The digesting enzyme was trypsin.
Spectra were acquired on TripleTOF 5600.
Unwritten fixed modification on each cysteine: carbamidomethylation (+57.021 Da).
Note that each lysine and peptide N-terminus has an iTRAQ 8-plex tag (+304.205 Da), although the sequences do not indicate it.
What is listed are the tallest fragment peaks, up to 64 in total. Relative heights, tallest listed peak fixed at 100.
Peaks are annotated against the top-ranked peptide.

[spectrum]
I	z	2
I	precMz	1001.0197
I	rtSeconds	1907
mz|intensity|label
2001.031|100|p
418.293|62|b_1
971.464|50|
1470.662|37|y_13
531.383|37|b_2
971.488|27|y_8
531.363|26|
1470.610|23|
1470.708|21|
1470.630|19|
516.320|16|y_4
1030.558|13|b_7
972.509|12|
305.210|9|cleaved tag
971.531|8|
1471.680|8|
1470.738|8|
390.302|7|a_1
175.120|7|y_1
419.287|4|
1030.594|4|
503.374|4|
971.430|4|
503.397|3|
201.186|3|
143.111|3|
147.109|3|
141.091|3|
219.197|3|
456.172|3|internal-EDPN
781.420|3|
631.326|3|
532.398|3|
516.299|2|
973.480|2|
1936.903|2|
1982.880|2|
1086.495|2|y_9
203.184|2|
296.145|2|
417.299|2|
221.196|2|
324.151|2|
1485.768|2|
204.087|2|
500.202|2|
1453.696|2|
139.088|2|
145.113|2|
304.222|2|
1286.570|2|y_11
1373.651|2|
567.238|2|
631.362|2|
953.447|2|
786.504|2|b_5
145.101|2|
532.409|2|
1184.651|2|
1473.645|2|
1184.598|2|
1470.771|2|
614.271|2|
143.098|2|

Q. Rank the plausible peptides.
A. IIPSAEDPNEDIVER, almost certain

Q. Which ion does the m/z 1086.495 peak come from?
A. m/z 1086.495, ion y_9, the last 9 residues (DPNEDIVER), charge 1+.

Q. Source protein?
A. Joining chain of multimeric IgA and IgM (AK6, A0ABI7X8W1), residues 114 to 128.

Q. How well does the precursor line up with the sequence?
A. The calculated m/z comes out at 1001.0257, for an error of -6.0 ppm.